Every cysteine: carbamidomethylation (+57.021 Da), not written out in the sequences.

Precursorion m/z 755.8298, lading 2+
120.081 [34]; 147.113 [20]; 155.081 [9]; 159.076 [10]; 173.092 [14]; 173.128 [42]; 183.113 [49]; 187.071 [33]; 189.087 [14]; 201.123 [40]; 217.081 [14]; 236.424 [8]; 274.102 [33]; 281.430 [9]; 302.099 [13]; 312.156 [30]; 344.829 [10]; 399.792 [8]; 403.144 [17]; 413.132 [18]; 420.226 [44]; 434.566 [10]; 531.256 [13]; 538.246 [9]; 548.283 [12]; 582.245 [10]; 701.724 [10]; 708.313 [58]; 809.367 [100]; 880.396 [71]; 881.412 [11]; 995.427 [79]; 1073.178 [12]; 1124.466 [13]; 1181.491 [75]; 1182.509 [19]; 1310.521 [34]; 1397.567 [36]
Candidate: ISEGEDATCQCLK (confidence 99%)
Modified residues: only the fixed ones | Chemical formula: C59H99N17O25S2 | Mass error: +0.7 ppm | Protein: Pro-epidermal growth factor (EGF, P01133) | Residues: 847-859 | Stretches of unproven order: C11-L12
Labelled peaks: y1 = 147.11, y3 = 420.23, y4 = 548.28, y5 = 708.31, y6 = 809.37, y7 = 880.40, y8 = 995.43, y9 = 1124.47, y10 = 1181.49, y11 = 1310.52, y12 = 1397.57, b2 = 201.12, y4-NH3 = 531.26, y10-H2O++ = 582.25, b2-H2O = 183.11, b3-H2O = 312.16, a2 = 173.13, int(AT-H2O) = 155.08, int(EG-CO) = 159.08, int(AT) = 173.09, int(EG) = 187.07, int(SE-CO) = 189.09, int(SE) = 217.08, int(SEG) = 274.10, int(GED) = 302.10, int(SEGE) = 403.14

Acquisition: Species sampled: Homo sapiens. Sample details: material: urine; clinical group: healthy; extract: protein fraction (ultrafiltration retentate, digested); fraction: fraction 3-5; method: LC-MS/MS, Q Exactive. The experiment used HCD for fragmentation.